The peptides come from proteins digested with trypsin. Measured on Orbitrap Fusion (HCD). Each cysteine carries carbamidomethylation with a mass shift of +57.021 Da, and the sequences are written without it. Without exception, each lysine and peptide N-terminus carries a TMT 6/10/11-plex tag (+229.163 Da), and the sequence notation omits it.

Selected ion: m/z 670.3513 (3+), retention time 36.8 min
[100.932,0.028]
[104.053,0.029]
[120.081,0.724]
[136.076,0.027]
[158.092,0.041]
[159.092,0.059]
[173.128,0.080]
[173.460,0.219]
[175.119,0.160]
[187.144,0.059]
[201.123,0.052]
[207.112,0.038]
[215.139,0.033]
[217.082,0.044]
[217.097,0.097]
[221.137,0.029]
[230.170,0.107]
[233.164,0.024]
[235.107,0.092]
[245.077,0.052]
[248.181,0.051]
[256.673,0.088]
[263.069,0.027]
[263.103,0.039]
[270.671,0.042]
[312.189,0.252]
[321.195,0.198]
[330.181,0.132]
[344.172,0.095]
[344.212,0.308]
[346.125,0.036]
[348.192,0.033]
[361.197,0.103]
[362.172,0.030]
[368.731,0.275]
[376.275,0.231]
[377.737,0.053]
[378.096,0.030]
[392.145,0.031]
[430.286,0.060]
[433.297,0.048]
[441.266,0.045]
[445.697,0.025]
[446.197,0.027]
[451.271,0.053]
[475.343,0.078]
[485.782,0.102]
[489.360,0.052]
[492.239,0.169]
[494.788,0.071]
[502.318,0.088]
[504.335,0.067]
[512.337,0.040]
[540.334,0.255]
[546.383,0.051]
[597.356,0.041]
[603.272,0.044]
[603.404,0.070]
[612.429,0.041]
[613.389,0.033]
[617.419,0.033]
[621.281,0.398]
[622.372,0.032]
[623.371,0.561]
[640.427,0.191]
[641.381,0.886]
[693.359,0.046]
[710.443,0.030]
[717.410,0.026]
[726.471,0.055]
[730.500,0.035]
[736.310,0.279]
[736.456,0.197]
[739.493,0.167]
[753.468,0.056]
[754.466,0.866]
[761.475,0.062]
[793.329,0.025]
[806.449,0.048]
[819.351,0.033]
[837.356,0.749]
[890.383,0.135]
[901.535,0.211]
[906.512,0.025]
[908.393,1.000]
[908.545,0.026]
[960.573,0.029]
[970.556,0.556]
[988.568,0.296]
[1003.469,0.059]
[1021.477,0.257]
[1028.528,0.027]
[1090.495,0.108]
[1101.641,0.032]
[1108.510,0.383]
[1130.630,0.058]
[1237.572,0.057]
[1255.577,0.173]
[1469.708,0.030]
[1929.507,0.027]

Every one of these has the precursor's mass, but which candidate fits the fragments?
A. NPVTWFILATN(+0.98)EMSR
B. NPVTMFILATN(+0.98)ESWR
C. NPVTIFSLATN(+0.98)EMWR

The answer is C. Matched b and y ions: 6 for A, 7 for B and 19 for C.

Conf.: very high
Fragment ions: 908.393 -> y7; 641.381 -> b4; 754.466 -> b5; 837.356 -> y6; 120.081 -> imm. F; 623.371 -> b4-H2O; 970.556 -> b7-H2O; 621.281 -> y4; 1108.510 -> y9; 344.212 -> b1; 988.568 -> b7; 736.310 -> y5; 1021.477 -> y8; 540.334 -> b3; 901.535 -> b6; 736.456 -> b5-H2O; 1255.577 -> y10; 492.239 -> y3; 175.119 -> y1; 890.383 -> y7-H2O; 330.181 -> internal-IFS-H2O; 1090.495 -> y9-H2O; 230.170 -> intact tag; 361.197 -> y2; 217.097 -> internal-FS-H2O; 344.172 -> y2-NH3; 235.107 -> internal-FS; 173.128 -> internal-VT-CO; 1003.469 -> y8-H2O; 187.144 -> internal-TI-CO; 159.092 -> imm. W; 1237.572 -> y10-H2O; 726.471 -> a5; 201.123 -> internal-VT; 245.077 -> internal-N(+0.98)E; 441.266 -> b2; 603.272 -> y4-H2O; 217.082 -> internal-TN(+0.98); 158.092 -> y1-NH3; 512.337 -> a3; 207.112 -> internal-FS-CO; 346.125 -> internal-TN(+0.98)E; 215.139 -> internal-TI; 819.351 -> y6-H2O; 348.192 -> internal-IFS; 613.389 -> a4; 1101.641 -> b8; 1469.708 -> y12; 104.053 -> imm. M; 960.573 -> a7; 446.197 -> y7-H2O^2+ M+1; 445.697 -> y7-H2O^2+